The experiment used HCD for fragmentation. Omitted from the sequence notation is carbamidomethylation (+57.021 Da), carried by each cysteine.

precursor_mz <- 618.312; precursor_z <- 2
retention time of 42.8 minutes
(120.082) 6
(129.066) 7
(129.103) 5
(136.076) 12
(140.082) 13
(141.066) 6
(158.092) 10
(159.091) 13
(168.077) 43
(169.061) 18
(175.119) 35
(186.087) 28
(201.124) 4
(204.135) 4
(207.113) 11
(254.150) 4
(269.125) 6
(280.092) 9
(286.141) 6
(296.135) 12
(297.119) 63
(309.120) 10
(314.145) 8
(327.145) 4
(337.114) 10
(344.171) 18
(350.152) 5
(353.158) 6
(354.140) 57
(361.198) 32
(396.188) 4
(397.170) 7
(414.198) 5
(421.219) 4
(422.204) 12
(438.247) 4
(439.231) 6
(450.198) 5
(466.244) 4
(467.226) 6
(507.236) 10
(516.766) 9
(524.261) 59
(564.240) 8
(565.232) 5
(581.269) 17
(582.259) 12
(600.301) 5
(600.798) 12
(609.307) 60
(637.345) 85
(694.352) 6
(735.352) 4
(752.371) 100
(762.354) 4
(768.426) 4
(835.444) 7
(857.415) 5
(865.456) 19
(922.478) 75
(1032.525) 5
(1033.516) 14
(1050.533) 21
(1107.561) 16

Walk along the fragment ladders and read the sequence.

The 2+ precursor at m/z 618.312 corresponds to a neutral mass of 1234.609 Da.

y series, reading in from the C-terminus, initial value water plus a proton (19.018):
y1 175.119: +156.101 = R
y2 361.198: +186.079 = W
y3 524.261: +163.063 = Y
y4 637.345: +113.084 = L/I
y5 752.371: +115.026 = D
y6 865.456: +113.085 = L/I
y7 922.478: +57.022 = G
y8 1050.533: +128.055 = Q
y9 1107.561: +57.028 = G
Remainder from the last y ion to MH+: 128.06 = Q

Reading the b ions from the N-terminus, with a proton (1.007) as the start:
b2 186.087: +185.080 = a mass that would fit A + N, or G + Q
b3 314.145: +128.058 = Q

It matches QGQGLDIYWR, which is 1234.609 Da by calculation. The steps do not tell L from I, so the letters chosen there are not shown by the ladders.

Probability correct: 99%
Ion assignments:
- y1, 175.12
- y2, 361.20
- y3, 524.26
- y4, 637.35
- y5, 752.37
- y6, 865.46
- y7, 922.48
- y8, 1050.53
- y9, 1107.56
- b2, 186.09
- b3, 314.15
- y2-NH3, 344.17
- y3-NH3, 507.24
- y5-NH3, 735.35
- y8-H2O, 1032.53
- y8-NH3, 1033.52
- y8-H2O++, 516.77
- b2-H2O, 168.08
- b2-NH3, 169.06
- b3-H2O, 296.14
- b3-NH3, 297.12
- b4-H2O, 353.16
- b4-NH3, 354.14
- b5-H2O, 466.24
- b5-NH3, 467.23
- b6-H2O, 581.27
- b7-H2O, 694.35
- b8-H2O, 857.42
- a2, 158.09
- prec-H2O++, 609.31
- int GLD, 286.14
- int YW, 350.15
- int QGLD, 414.20
- immonium Y, 136.08
- immonium W, 159.09